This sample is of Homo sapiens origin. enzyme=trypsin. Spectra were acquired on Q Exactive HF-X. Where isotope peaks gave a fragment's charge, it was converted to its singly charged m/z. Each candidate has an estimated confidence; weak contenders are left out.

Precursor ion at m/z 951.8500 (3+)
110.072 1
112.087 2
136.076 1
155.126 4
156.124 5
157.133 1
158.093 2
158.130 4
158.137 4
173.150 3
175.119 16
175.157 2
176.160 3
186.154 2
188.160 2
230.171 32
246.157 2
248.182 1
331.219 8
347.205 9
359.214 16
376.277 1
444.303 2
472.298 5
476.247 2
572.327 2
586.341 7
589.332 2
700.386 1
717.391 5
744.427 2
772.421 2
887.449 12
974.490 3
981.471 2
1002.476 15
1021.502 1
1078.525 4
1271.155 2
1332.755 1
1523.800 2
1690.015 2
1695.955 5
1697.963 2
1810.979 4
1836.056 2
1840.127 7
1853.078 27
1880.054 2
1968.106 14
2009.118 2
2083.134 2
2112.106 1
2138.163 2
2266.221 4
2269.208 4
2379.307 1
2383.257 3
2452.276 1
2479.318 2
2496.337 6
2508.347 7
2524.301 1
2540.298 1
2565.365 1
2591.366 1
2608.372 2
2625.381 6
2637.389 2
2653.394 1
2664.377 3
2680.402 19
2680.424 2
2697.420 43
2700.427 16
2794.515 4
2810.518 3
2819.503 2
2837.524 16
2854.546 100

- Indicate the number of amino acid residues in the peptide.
  Residues: 17.

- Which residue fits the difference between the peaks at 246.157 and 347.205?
  Difference 101.048, in line with threonine (T) (residue mass 101.048).

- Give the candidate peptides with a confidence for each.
  (tmt)-ELNWDDYK(tmt)K(tmt)QEQLETAR - very high, 99%

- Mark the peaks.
  175.119 -> y1 +R, 246.157 -> y2 +A, 347.205 -> y3 +T, 476.247 -> y4 +E, 589.332 -> y5 +L, 717.391 -> y6 +Q, 974.490 -> y8 +QE, 359.214 -> b1 +(tmt)-E, 472.298 -> b2 +L, 586.341 -> b3 +N, 772.421 -> b4 +W, 887.449 -> b5 +D, 1002.476 -> b6 +D, 1880.054 -> b9 +YK(tmt)K(tmt), 2608.372 -> b15, 158.093 -> y1-NH3, 2591.366 -> b15-NH3, 331.219 -> a1, 444.303 -> a2, 744.427 -> a4, 112.087 -> imm. R-NH3, 136.076 -> imm. Y, 230.171 -> cleaved tag